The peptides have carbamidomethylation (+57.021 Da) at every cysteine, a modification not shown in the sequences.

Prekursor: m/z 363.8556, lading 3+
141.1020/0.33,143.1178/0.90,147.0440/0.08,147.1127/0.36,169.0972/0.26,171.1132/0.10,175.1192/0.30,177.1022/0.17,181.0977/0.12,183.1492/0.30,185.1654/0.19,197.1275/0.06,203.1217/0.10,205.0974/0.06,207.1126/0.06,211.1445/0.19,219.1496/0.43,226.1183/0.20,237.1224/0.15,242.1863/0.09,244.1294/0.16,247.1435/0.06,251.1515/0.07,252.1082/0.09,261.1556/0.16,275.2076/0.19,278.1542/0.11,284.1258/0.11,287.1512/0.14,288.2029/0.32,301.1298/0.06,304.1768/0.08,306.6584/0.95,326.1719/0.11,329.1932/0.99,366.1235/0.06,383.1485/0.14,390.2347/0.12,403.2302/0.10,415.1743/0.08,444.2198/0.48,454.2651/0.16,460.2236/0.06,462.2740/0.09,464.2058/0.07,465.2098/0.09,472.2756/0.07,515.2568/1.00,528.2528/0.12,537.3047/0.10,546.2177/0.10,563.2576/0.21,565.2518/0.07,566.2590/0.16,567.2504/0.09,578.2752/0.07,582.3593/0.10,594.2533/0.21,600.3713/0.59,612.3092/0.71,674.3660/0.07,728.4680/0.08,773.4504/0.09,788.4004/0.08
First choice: GLMNHYINK
Confidence: high
Modified residues: none | Formula: C48H76N14O13S | Monoisotopic mass: 1088.5437 Da | Error: +1.2 ppm | Cleavages seen: 6 of 8 | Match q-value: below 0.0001 | Protein match: Protein Z-dependent protease inhibitor (Serpina10, Q62975) | Residues: 195-203 | Protein's organism: Rattus norvegicus | Observed mass: 1088.545 Da | Residues whose order the peaks leave open: G1-L2, Y6-I7
Annotated peaks: 143.1178 is a2+; 147.1127 is y1+; 244.1294 is y2-NH3+; 261.1556 is y2+; 537.3047 is y4+; 171.1132 is b2+; 788.4004 is y6+; 674.3660 is y5+; 460.2236 is y7++

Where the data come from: The sample under study is from Rattus norvegicus. Protease for the digest: trypsin. The fragmentation method was HCD, and the measurements were made on Q Exactive.